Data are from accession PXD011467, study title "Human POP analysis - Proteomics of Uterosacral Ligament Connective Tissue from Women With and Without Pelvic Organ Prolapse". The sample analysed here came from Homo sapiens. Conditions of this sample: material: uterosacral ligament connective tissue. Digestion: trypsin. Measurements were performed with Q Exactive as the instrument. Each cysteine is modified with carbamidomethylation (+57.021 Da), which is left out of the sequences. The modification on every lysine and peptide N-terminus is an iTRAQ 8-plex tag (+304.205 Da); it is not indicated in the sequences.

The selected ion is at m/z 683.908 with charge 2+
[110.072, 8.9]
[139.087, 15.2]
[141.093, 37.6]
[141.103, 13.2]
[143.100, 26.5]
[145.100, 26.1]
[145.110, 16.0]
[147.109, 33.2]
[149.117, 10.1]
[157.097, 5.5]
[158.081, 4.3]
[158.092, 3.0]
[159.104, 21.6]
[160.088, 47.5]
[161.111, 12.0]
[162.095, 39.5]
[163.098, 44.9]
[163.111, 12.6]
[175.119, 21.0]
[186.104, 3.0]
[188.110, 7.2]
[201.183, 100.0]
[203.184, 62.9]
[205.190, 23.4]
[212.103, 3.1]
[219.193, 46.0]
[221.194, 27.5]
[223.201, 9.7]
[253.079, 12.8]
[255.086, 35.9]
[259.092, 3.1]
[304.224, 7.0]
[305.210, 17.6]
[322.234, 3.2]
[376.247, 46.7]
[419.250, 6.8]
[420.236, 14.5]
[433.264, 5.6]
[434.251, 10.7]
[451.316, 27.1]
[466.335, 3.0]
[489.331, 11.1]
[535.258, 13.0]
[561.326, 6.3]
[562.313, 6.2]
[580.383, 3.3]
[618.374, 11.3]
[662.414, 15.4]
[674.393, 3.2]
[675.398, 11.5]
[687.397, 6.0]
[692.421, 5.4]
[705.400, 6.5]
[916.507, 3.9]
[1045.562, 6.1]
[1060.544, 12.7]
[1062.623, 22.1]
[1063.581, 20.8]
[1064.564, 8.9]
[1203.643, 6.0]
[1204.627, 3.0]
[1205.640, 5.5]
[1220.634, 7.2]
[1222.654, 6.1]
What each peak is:
451.32 → y1
662.41 → y3
376.25 → b1
489.33 → b2
618.37 → b3
705.40 → b4
916.51 → b6
687.40 → b4-H2O
675.40 → precursor-NH3²⁺
305.21 → tag ion
Candidate: AIESPNK
Reliability: high
Modified residues: only the fixed ones | Calculated mass: 1365.8077 Da | Backbone bonds with an ion: 5 of 6 | Protein: Receptor expression-enhancing protein 5 (REEP5, Q00765) | Organism: Homo sapiens | Observed mass: 1365.801 Da | Order not fixed by the main ion series: P5-N6